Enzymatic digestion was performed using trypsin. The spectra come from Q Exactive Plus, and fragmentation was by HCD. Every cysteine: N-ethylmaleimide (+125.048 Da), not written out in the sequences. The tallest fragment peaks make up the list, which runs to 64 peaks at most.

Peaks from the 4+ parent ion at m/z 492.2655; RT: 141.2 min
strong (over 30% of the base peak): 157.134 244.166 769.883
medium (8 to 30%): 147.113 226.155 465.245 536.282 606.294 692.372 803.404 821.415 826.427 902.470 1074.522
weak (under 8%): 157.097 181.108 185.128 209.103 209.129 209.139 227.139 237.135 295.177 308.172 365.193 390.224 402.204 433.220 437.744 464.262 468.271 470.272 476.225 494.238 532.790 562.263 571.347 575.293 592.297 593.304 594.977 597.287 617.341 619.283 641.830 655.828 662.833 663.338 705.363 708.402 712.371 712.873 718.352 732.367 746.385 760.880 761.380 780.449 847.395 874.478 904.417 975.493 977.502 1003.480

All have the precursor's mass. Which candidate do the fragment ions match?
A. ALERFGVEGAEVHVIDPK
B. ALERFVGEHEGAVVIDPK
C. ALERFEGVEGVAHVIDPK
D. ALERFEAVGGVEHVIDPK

The answer is C.

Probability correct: 0.99
Labelled peaks:
mz,ion
147.113,y1
157.097,int. GV
157.134,a2
181.108,int. AH-CO
185.128,b2
209.103,int. AH
209.139,int. HV-CO
226.155,y2-H2O
227.139,y2-NH3
237.135,int. HV
244.166,y2
308.172,int. VAH
365.193,int. GVAH
390.224,y7++
402.204,b7++
433.220,int. ERF
465.245,int. HVID
468.271,y9++
470.272,b4
532.790,y10++
562.263,int. ERFE
571.347,y5
617.341,b5
708.402,y6
746.385,b6
803.404,b7
874.478,a8
902.470,b8